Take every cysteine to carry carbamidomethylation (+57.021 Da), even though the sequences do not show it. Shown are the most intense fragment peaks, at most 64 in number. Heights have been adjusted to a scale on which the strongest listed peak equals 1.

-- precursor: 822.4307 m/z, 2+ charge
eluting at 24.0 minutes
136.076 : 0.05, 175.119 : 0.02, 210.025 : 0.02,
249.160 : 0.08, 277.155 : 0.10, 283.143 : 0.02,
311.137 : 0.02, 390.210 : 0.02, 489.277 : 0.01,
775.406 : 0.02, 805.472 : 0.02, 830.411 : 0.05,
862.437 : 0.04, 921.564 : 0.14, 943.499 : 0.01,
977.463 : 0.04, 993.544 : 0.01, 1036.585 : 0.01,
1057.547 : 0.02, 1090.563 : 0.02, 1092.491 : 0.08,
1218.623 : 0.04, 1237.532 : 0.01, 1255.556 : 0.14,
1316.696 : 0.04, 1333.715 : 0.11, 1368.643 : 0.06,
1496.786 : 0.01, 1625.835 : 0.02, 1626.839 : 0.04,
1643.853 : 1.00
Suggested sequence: FYPAEDVPRPIPSR
Certainty: 0.90
PTMs: none
Calculated monoisotopic mass: 1642.8467 Da
Precursor error: +0.1 ppm
Source protein: Large ribosomal subunit protein eL6 (ACA1_369520, L8GY75)
Protein positions: 73-86
Neutral mass: 1642.847 Da
Identified fragments: immonium Y 136.076, y1 175.119, a2 283.143, b2 311.137, y7-NH3 805.472, y8 921.564, y9 1036.585, y12-NH3 1316.696, y12 1333.715, y13 1496.786, precursor 1643.853

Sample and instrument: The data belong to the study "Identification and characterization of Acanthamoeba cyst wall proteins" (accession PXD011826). Derived from Acanthamoeba castellanii str. Neff. Conditions of this sample: strain: Neff; material: purified mature cyst walls. The sample was digested using trypsin.